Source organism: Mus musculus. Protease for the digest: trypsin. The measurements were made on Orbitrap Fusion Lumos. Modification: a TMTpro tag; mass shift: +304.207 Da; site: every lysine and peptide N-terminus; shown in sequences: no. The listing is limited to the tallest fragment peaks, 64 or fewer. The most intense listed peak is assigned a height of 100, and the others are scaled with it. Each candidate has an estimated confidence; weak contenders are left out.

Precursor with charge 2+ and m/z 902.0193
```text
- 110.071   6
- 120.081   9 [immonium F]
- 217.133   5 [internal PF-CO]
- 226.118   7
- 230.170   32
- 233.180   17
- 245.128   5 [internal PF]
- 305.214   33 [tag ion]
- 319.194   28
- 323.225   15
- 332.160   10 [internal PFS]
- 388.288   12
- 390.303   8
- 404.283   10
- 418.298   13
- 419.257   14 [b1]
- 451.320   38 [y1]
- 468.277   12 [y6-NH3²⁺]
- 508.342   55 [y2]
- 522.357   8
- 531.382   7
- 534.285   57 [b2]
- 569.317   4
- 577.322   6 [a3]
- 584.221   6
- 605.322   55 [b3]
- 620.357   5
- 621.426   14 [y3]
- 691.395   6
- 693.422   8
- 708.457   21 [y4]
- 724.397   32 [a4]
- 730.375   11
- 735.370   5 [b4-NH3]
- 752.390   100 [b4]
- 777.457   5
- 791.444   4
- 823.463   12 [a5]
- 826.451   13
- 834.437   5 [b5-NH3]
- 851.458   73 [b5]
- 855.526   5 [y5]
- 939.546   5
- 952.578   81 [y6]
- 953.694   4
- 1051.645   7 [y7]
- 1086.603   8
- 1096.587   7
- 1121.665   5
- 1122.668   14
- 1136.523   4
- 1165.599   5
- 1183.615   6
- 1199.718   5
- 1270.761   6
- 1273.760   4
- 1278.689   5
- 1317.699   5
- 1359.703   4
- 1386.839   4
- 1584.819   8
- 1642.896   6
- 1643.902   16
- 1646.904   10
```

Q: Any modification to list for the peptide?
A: No modifications to list.

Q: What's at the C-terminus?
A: The residue is lysine (K).

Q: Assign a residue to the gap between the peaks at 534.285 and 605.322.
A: gap=71.037; residue=alanine (A); residue mass=71.037

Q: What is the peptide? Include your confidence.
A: NDAFVPFSIGK, probability 0.99

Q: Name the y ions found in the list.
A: y1, y2, y3, y4, y5, y6 and y7.

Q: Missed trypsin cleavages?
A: None were missed.